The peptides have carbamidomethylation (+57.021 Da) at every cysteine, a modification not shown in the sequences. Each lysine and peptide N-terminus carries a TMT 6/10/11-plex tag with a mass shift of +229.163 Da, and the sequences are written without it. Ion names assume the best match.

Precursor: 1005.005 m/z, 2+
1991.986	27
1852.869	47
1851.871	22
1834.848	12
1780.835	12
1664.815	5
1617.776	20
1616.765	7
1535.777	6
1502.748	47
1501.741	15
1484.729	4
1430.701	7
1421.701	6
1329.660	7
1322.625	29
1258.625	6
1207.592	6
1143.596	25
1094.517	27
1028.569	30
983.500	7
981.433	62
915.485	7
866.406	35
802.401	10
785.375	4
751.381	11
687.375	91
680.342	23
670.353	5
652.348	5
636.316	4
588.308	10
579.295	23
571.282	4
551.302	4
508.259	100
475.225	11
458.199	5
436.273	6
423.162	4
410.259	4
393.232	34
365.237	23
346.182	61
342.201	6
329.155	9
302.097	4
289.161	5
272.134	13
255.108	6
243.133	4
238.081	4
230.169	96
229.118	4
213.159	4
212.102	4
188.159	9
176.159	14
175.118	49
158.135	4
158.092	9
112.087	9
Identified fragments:
m/z 175.12: y1+ +R
m/z 289.16: y2+ +N
m/z 346.18: y3+ +G
m/z 475.23: y4+ +E
m/z 588.31: y5+ +I
m/z 687.38: y6+ +V
m/z 802.40: y7+ +D
m/z 915.49: y8+ +I
m/z 1028.57: y9+ +L
m/z 1143.60: y10+ +D
m/z 1258.63: y11+ +D
m/z 1329.66: y12+ +A
m/z 1430.70: y13+ +T
m/z 1501.74: y14+ +A
m/z 1616.77: y15+ +D
m/z 393.23: b1+ +Y
m/z 508.26: b2+ +D
m/z 579.30: b3+ +A
m/z 680.34: b4+ +T
m/z 751.38: b5+ +A
m/z 866.41: b6+ +D
m/z 981.43: b7+ +D
m/z 1094.52: b8+ +L
m/z 1207.59: b9+ +I
m/z 1322.63: b10+ +D
m/z 1421.70: b11+ +V
m/z 158.09: y1-NH3+
m/z 272.13: y2-NH3+
m/z 329.16: y3-NH3+
m/z 458.20: y4-NH3+
m/z 571.28: y5-NH3+
m/z 670.35: y6-NH3+
m/z 785.38: y7-NH3+
m/z 1484.73: y14-NH3+
m/z 365.24: a1+
m/z 551.30: a3+
m/z 652.35: a4+
m/z 213.16: internal-VI
m/z 229.12: internal-DL
m/z 243.13: internal-IE
m/z 302.10: internal-ADD
m/z 342.20: internal-DLI
m/z 112.09: immonium R-NH3
m/z 230.17: intact tag
Sequence: YDATADDLIDVIEGNR (99%)
Modified residues: only the fixed ones
Chemical formula: C83[13C]4H138N21[15N]O32
Protein match: Developmentally-regulated GTP-binding protein 1 (NEMVEDRAFT_v1g208563, A7S8U7)
Position in protein: 221-236
Neutral mass: 2007.995 Da
Order not shown by the fragments: none

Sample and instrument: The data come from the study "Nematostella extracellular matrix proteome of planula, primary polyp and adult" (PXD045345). Sample origin: Nematostella vectensis. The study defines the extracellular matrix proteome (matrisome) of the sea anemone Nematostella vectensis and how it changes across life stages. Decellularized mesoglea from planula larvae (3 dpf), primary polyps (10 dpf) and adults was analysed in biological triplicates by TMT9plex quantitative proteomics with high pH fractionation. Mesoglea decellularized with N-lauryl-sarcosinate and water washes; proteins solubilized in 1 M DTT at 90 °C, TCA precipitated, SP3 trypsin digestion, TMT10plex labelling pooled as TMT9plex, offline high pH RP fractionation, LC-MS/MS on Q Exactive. The sample: material: decellularized mesoglea (extracellular matrix). Peptides were produced with trypsin as the protease. The data come from Q Exactive.